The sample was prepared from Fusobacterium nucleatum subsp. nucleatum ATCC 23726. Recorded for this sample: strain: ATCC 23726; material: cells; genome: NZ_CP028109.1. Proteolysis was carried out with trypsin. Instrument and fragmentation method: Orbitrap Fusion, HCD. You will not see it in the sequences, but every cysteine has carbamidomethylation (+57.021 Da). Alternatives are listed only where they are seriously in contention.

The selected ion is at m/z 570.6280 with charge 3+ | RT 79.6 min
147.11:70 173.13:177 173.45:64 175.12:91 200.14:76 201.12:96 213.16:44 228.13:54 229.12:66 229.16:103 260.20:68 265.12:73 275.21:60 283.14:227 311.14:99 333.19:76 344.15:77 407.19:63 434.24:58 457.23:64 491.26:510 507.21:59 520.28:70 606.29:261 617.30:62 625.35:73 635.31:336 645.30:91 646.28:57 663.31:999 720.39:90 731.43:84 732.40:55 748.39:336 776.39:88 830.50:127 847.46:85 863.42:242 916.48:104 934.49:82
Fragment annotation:
mz,ion
175.12,y1+ +R
333.19,y3+ +AS
434.24,y4+ +T
491.26,y5+ +G
606.29,y6+ +N(deam)
663.31,y7+ +G
776.39,y8+ +I
863.42,y9+ +S
407.19,b3+ +KYD
520.28,b4+ +I
635.31,b5+ +D
748.39,b6+ +I
847.46,b7+ +V
934.49,b8+ +S
645.30,y7-H2O+
646.28,y7-NH3+
617.30,b5-H2O+
916.48,b8-H2O+
720.39,a6+
173.13,int SI-CO
201.12,int SI
213.16,int IV
229.12,int DI
344.15,int DID
457.23,int DIDI
507.21,int YDID
Rank 1: KYDIDIVSIGN(deam)GTASR (very high, 99%)
Modified residues: deamidation on N11 | Molecular formula: C73H120N20O27 | Mass error: -0.6 ppm | Protein: Tex-like protein N-terminal domain protein (HMPREF0397_1448, D5RE13) | Protein's organism: Fusobacterium nucleatum | Residues the ladder does not order: K1-D3, A14-S15